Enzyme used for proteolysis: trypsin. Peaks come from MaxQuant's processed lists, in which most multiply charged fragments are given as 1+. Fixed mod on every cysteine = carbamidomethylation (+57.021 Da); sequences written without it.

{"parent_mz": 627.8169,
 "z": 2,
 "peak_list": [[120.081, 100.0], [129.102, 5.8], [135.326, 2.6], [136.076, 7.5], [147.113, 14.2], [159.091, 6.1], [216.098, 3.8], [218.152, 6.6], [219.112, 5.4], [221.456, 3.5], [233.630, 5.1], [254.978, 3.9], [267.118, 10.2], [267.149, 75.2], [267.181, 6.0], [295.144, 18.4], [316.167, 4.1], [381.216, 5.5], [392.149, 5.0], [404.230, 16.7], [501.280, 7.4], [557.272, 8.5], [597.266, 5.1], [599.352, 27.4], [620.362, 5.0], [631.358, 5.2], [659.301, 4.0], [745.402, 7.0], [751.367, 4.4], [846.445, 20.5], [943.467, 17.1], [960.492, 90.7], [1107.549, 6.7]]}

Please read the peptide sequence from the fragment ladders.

A precursor at m/z 627.8169 with charge 2+ means a neutral mass of 1253.619 Da.

y series, read from the C-terminus, starting from water plus a proton (19.018):
y1 147.113: +128.095 = K
y2 218.152: +71.039 = A
y3 404.230: +186.078 = W
y5 631.358: +227.128 = a gap that could be A + R, or L/I + N, or Q + V
y6 745.402: +114.044 = N
y7 846.445: +101.043 = T
y8 960.492: +114.047 = N
y9 1107.549: +147.057 = F
What is left from the last y ion to MH+: 147.08 = F

So far the sequence reads FFNTN[227.128]WAK, with masses in place of the unread parts.

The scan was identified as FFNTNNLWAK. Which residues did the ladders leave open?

227.128 = NL (calculated 227.127)
Total: 1253.619 Da calculated, 1253.619 Da from the precursor.

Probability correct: 0.99
Identified fragments: 147.113 -> y1 +K, 218.152 -> y2 +A, 404.230 -> y3 +W, 631.358 -> y5 +NL, 745.402 -> y6 +N, 846.445 -> y7 +T, 960.492 -> y8 +N, 1107.549 -> y9 +F, 295.144 -> b2 +FF, 129.102 -> y1-H2O, 943.467 -> y8-NH3, 267.149 -> a2, 216.098 -> internal NT, 120.081 -> immonium F, 159.091 -> immonium W